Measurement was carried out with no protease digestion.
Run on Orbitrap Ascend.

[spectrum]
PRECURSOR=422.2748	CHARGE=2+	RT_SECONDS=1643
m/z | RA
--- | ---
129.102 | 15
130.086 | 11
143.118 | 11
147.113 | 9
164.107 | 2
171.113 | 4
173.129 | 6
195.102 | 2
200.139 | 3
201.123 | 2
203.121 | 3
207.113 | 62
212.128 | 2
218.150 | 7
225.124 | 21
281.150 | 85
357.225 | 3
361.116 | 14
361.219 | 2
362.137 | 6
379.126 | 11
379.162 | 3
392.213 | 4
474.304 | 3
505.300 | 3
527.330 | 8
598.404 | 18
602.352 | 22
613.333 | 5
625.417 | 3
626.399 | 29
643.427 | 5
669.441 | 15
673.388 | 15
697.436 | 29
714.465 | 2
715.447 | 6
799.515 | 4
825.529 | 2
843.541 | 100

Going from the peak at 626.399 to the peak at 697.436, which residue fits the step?
The gap is 71.037, which matches alanine (A), residue mass 71.037.

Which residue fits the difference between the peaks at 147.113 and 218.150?
gap=71.037; residue=alanine (A); residue mass=71.037

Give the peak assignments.
129.102 (y1-H2O) | 130.086 (y1-NH3) | 147.113 (y1) | 173.129 (a2) | 200.139 (y2-H2O) | 201.123 (b2) | 218.150 (y2) | 357.225 (b3) | 527.330 (b5) | 598.404 (a6) | 626.399 (b6) | 643.427 (y6) | 669.441 (a7) | 697.436 (b7) | 843.541 (p)

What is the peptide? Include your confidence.
TVRIGVAK, 0.99
Probable second peptide in the scan: AVAPLSASK (2+), giving 171.113 (b2) | 392.213 (y4) | 505.300 (y5) | 602.352 (y6) | 673.388 (y7)